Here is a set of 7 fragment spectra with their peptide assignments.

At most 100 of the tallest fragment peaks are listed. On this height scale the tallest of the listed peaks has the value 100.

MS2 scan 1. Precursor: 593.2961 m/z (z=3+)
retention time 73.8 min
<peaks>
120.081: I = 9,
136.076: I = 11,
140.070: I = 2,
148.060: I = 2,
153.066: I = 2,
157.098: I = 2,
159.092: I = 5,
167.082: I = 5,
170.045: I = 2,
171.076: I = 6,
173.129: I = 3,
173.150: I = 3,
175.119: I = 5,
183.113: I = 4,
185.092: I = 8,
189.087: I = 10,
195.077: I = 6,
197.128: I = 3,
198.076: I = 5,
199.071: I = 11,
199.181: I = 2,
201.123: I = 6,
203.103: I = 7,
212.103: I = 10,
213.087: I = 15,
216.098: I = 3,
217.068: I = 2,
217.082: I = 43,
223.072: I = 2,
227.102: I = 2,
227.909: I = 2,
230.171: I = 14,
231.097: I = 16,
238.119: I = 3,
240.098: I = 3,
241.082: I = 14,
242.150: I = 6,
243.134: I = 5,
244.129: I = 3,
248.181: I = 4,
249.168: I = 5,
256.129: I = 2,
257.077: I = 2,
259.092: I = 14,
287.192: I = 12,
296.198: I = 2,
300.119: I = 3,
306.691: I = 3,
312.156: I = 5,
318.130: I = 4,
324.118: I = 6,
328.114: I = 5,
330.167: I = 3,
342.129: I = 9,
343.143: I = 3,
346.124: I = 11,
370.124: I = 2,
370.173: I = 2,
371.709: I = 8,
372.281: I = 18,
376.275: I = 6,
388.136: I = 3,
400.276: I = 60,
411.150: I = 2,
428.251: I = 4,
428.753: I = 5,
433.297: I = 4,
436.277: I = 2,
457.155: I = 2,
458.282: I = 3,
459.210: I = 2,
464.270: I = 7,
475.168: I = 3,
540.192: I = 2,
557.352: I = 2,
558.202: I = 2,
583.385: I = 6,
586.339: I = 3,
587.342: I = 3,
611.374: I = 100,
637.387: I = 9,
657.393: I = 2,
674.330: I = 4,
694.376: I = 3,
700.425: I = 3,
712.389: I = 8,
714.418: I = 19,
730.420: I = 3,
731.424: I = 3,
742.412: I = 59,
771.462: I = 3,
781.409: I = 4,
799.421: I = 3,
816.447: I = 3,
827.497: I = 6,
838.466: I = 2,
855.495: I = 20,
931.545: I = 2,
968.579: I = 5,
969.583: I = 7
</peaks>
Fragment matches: 287.192 b1 +(tmt)-G; 400.276 b2 +I; 611.374 b4 +PN; 742.412 b5 +M; 855.495 b6 +L; 968.579 b7 +L; 217.082 y2-H2O; 318.130 y3-H2O; 838.466 b6-NH3; 372.281 a2; 714.418 a5; 827.497 a6; 173.129 int(LS-CO); 183.113 int(LS-H2O); 201.123 int(LS); 203.103 int(ET-CO); 212.103 int(PN); 213.087 int(ET-H2O); 231.097 int(ET); 241.082 int(EE-H2O); 259.092 int(EE); 312.156 int(LSE-H2O); 328.114 int(SEE-H2O); 330.167 int(LSE); 343.143 int(PNM); 346.124 int(SEE); 370.124 int(EEE-H2O); 388.136 int(EEE); 459.210 int(LSEE); 475.168 int(SEEE); 230.171 cleaved tag
Candidate peptides:
- (tmt)-GIPNMLLSEEETES, probability 0.90
Modifications: a TMT 6/10/11-plex tag on the N-terminus
Calculated monoisotopic mass: 1776.8654 Da
Explained intensity: 63%
Backbone bonds with an ion: 6 of 13
Precursor neutral mass: 1776.866 Da

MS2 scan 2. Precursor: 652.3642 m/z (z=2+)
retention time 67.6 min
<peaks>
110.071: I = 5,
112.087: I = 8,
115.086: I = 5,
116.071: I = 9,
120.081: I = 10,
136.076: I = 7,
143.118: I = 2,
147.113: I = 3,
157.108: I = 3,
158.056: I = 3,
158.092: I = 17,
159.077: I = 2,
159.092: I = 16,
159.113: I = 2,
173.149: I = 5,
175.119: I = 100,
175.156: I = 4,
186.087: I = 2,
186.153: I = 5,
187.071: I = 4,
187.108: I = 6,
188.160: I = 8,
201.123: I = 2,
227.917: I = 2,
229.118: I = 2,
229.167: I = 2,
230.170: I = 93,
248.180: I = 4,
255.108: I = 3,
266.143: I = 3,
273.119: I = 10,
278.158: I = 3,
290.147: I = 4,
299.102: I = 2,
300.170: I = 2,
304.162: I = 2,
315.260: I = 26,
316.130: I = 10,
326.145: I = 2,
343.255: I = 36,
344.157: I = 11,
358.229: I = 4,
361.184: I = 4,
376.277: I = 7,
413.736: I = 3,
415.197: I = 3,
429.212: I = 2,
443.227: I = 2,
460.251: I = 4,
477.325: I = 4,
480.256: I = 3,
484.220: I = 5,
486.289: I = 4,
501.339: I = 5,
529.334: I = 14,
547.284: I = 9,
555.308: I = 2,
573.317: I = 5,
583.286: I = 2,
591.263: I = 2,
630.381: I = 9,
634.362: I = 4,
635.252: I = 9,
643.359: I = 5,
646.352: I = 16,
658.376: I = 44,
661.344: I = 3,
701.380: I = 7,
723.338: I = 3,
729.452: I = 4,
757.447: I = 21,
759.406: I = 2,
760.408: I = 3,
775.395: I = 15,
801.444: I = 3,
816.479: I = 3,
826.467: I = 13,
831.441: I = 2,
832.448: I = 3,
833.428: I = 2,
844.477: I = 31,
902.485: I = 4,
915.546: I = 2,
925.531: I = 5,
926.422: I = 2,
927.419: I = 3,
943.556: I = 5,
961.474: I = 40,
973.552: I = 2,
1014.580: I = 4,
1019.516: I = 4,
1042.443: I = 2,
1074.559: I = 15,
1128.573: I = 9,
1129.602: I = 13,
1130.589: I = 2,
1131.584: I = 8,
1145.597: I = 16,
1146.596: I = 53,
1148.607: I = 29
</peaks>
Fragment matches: 175.119 y1 +R; 290.147 y2 +D; 361.184 y3 +A; 460.251 y4 +V; 547.284 y5 +S; 646.352 y6 +V; 775.395 y7 +E; 961.474 y8 +W; 343.255 b1 +(tmt)-L; 529.334 b2 +W; 658.376 b3 +E; 757.447 b4 +V; 844.477 b5 +S; 1014.580 b7 +VA; 1129.602 b8 +D; 157.108 y1-H2O; 158.092 y1-NH3; 273.119 y2-NH3; 344.157 y3-NH3; 443.227 y4-NH3; 826.467 b5-H2O; 925.531 b6-H2O; 315.260 a1; 501.339 a2; 630.381 a3; 729.452 a4; 816.479 a5; 643.359 prec-H2O²⁺; 159.077 int(AD-CO); 159.113 int(VS-CO); 187.071 int(AD); 187.108 int(VS); 201.123 int(EV-CO); 229.118 int(EV); 316.130 int(WE); 415.197 int(WEV); 112.087 imm R-NH3; 159.092 imm W; 230.170 cleaved tag
Candidate peptides:
- (tmt)-LWEVSVADR, probability 0.99
Modifications: a TMT 6/10/11-plex tag on the N-terminus
Calculated monoisotopic mass: 1302.7135 Da
Explained intensity: 65%
Backbone bonds with an ion: 8 of 8
Precursor neutral mass: 1302.714 Da

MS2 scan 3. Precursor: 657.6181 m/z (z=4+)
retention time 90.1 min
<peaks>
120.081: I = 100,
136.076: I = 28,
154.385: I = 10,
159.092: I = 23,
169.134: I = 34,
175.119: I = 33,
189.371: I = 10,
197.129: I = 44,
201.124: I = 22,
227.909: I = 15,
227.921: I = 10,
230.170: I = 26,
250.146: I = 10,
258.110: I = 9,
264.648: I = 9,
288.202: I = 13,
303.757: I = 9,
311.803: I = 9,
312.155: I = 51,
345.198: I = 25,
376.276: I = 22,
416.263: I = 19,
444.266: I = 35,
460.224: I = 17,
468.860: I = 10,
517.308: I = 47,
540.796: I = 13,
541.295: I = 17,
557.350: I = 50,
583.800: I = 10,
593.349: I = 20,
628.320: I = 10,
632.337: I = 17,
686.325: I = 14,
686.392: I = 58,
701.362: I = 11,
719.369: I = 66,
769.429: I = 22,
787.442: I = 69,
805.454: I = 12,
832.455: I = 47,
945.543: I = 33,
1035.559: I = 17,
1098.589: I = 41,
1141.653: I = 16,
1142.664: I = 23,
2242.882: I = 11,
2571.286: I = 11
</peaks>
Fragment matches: 175.119 y1 +R; 288.202 y2 +L; 416.263 y4 +AG; 517.308 y5 +T; 632.337 y6 +D; 719.369 y7 +S; 832.455 y8 +L; 945.543 y9 +L; 1141.653 y11 +PV; 345.198 b1 +(tmt)-D; 444.266 b2 +V; 557.350 b3 +L; 686.392 b4 +E; 787.442 b5 +T; 1098.589 b8 +PVD; 701.362 y7-H2O; 769.429 b5-H2O; 169.134 int(PV-CO); 197.129 int(PV); 201.124 int(LS); 312.155 int(PVD); 120.081 imm F; 230.170 cleaved tag
Candidate peptides:
- (tmt)-DVLETPVDLAGFPVLLSDTAGLR, probability 0.99
Modifications: a TMT 6/10/11-plex tag on the N-terminus
Calculated monoisotopic mass: 2626.4421 Da
Explained intensity: 72%
Backbone bonds with an ion: 15 of 22
Precursor neutral mass: 2626.443 Da

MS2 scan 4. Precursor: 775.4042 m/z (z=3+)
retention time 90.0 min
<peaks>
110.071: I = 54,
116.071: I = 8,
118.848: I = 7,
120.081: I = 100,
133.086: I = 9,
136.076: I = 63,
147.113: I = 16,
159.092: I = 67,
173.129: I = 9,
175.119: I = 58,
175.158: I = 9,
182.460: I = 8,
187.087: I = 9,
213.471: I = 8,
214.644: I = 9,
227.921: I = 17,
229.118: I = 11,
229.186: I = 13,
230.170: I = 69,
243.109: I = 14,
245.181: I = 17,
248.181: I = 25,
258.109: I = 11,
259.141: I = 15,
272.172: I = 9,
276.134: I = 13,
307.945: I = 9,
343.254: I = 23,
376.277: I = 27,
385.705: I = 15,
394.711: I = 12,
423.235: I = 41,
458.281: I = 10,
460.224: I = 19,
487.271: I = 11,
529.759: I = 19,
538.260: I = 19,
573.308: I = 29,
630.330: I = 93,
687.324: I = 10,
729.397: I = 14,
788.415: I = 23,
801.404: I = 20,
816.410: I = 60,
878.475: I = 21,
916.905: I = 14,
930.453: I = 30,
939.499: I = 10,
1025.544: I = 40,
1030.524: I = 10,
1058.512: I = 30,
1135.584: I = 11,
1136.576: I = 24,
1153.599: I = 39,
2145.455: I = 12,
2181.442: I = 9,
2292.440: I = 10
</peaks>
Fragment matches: 175.119 y1 +R; 423.235 y3 +FT; 538.260 y4 +D; 878.475 y7 +NLL; 1025.544 y8 +F; 1153.599 y9 +Q; 343.254 b1 +(tmt)-L; 458.281 b2 +D; 573.308 b3 +D; 630.330 b4 +G; 816.410 b5 +W; 930.453 b6 +N; 1058.512 b7 +Q; 259.141 y2-NH3; 1135.584 y9-H2O; 1136.576 y9-NH3; 788.415 a5; 229.118 int(LD); 243.109 int(NQ); 276.134 int(QF); 120.081 imm F; 159.092 imm W; 230.170 cleaved tag
Candidate peptides:
- (tmt)-LDDGWNQIQFNLLDFTR, probability 0.99
Modifications: a TMT 6/10/11-plex tag on the N-terminus
Calculated monoisotopic mass: 2323.1800 Da
Explained intensity: 62%
Backbone bonds with an ion: 13 of 16
Precursor neutral mass: 2323.191 Da

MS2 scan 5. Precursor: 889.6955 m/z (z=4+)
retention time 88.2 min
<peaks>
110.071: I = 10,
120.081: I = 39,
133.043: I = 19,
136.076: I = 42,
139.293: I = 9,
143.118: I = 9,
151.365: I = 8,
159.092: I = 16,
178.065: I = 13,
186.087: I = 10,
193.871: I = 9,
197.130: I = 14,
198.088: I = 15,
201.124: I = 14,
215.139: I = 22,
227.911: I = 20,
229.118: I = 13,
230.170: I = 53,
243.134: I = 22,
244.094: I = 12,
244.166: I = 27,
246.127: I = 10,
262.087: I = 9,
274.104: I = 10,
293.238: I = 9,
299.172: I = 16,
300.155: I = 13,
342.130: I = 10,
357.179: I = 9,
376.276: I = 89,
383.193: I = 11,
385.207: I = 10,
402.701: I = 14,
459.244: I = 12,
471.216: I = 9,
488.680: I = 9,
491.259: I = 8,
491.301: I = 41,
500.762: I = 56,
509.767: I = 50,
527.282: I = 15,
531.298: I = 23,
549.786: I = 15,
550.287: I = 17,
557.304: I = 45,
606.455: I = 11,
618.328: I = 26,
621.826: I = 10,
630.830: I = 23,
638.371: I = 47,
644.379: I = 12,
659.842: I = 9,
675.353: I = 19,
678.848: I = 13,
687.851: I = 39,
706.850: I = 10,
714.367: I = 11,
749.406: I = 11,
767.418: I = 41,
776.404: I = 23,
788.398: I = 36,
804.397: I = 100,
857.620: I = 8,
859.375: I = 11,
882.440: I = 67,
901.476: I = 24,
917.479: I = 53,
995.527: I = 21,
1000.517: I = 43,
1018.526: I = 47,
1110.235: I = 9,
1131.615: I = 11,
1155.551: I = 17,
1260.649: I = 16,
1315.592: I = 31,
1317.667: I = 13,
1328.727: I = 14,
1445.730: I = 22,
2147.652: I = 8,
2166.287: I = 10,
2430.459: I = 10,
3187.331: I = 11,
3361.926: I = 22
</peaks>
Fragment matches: 376.276 y1 +K(tmt); 491.301 y2 +D; 638.371 y3 +F; 767.418 y4 +E; 882.440 y5 +D; 995.527 y6 +I; 1155.551 y7 +C(cam); 1315.592 y8 +C(cam); 531.298 b3 +(tmt)-DSV; 618.328 b4 +S; 675.353 b5 +G; 804.397 b6 +E; 917.479 b7 +L; 1018.526 b8 +T; 1131.615 b9 +L; 1260.649 b10 +E; 1317.667 b11 +G; 1445.730 b13 +GA; 749.406 y4-H2O; 1000.517 b8-H2O; 776.404 a6; 186.087 int(QG); 197.130 int(LT-H2O); 201.124 int(ID-CO); 215.139 int(LT); 229.118 int(ID); 243.134 int(EL); 244.094 int(DQ); 274.104 int(SGE); 299.172 int(GGAL); 300.155 int(GEL); 357.179 int(LEGG); 120.081 imm F; 133.043 imm C(cam); 230.170 cleaved tag
Candidate peptides:
- (tmt)-DSVSGELTLEGGALVLADQGVC(cam)C(cam)IDEFDK(tmt), probability 0.99
Modifications: a TMT 6/10/11-plex tag on the N-terminus, carbamidomethylation on C22, carbamidomethylation on C23 and a TMT 6/10/11-plex tag on K29
Calculated monoisotopic mass: 3554.7526 Da
Explained intensity: 57%
Backbone bonds with an ion: 18 of 28
Precursor neutral mass: 3554.753 Da

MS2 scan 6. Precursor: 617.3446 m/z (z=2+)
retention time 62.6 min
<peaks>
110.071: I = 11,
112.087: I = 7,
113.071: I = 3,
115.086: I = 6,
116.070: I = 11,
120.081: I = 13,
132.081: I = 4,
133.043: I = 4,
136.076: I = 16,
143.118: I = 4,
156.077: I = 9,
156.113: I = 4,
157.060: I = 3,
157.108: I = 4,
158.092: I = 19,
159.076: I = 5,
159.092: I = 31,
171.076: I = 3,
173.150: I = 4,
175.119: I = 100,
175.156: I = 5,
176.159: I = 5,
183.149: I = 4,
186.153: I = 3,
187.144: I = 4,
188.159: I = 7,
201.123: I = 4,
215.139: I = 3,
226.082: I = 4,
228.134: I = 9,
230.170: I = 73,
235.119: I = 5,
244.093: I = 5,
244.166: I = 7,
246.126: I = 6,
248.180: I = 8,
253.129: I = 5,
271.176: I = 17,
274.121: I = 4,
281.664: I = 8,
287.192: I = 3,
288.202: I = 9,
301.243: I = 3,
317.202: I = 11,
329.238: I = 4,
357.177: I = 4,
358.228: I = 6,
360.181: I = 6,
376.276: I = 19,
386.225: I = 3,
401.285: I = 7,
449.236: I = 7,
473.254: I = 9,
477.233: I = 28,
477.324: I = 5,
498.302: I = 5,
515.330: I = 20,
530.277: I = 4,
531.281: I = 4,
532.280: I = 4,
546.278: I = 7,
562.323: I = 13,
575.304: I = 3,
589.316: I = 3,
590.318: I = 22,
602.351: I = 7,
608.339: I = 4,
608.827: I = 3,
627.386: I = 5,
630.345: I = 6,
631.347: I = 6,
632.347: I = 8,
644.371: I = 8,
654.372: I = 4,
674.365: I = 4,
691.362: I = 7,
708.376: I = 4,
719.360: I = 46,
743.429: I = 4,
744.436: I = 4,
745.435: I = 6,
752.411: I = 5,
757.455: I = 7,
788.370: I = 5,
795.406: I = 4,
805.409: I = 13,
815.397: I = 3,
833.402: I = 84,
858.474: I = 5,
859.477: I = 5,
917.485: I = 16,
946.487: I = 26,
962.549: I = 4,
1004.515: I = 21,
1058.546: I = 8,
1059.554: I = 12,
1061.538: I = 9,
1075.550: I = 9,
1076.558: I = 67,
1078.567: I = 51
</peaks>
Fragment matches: 175.119 y1 +R; 288.202 y2 +L; 401.285 y3 +I; 515.330 y4 +N; 644.371 y5 +E; 757.455 y6 +I; 917.485 y7 +C(cam); 317.202 b1 +(tmt)-S; 477.233 b2 +C(cam); 590.318 b3 +I; 719.360 b4 +E; 833.402 b5 +N; 946.487 b6 +I; 157.108 y1-H2O; 158.092 y1-NH3; 271.176 y2-NH3; 498.302 y4-NH3; 815.397 b5-H2O; 449.236 a2; 562.323 a3; 691.362 a4; 805.409 a5; 608.339 prec-H2O²⁺; 608.827 prec-NH3²⁺; 226.082 int(EN-H2O); 228.134 int(NI); 244.093 int(EN); 246.126 int(C(cam)I-CO); 274.121 int(C(cam)I); 357.177 int(IEN); 112.087 imm R-NH3; 133.043 imm C(cam); 230.170 cleaved tag
Candidate peptides:
- (tmt)-SC(cam)IENILR, probability 0.99
Modifications: a TMT 6/10/11-plex tag on the N-terminus and carbamidomethylation on C2
Calculated monoisotopic mass: 1232.6750 Da
Explained intensity: 52%
Backbone bonds with an ion: 7 of 7
Precursor neutral mass: 1232.675 Da

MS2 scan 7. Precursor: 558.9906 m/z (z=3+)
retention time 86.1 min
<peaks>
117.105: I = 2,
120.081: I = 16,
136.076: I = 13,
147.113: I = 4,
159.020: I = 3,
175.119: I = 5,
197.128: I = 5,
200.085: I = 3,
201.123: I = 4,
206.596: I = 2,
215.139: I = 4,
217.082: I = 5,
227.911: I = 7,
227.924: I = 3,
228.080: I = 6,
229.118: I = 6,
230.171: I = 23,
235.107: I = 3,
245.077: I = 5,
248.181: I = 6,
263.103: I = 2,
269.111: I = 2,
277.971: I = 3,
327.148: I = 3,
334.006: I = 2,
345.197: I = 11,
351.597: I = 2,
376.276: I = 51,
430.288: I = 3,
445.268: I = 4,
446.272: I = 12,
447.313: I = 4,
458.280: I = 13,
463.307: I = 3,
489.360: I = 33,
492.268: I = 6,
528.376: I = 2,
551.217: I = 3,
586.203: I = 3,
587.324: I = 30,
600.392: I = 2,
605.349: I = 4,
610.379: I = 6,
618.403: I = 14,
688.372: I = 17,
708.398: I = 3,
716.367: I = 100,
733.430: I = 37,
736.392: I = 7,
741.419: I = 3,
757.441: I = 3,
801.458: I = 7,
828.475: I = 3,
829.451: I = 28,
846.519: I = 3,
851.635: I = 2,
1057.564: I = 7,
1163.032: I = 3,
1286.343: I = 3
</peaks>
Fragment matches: 376.276 y1 +K(tmt); 489.360 y2 +L; 618.403 y3 +E; 733.430 y4 +D; 846.519 y5 +I; 345.197 b1 +(tmt)-D; 458.280 b2 +I; 587.324 b3 +E; 716.367 b4 +E; 829.451 b5 +I; 1057.564 b7 +ID; 600.392 y3-H2O; 430.288 a2; 688.372 a4; 801.458 a5; 201.123 int(ID-CO); 217.082 int(DE-CO); 229.118 int(ID); 245.077 int(DE); 230.171 cleaved tag
Candidate peptides:
- (tmt)-DIEEIIDELK(tmt), probability 0.99
Modifications: a TMT 6/10/11-plex tag on the N-terminus and a TMT 6/10/11-plex tag on K10
Calculated monoisotopic mass: 1673.9493 Da
Explained intensity: 70%
Backbone bonds with an ion: 9 of 9
Precursor neutral mass: 1673.950 Da

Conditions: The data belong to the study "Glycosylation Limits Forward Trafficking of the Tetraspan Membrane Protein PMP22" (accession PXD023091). Source organism: Homo sapiens. The study asks how N-glycosylation and ER quality control factors limit plasma membrane trafficking of PMP22 and its Charcot-Marie-Tooth disease variants. Myc-tagged wild type, glycosylation-deficient N41Q and unstable L16P PMP22 were expressed in HEK293 cells and co-immunoprecipitated with anti-myc beads; interacting proteins were quantified by TMT 6-plex against mock (untagged) controls. Conditions of this sample: strain: HEK293; material: cell lysate; treatment: anti-myc co-immunoprecipitation (PMP22 bait); extract: anti-myc immunoprecipitate; method: TMT 6-plex, MudPIT LC-MS/MS. The peptides result from digestion with trypsin. Fragmentation = HCD.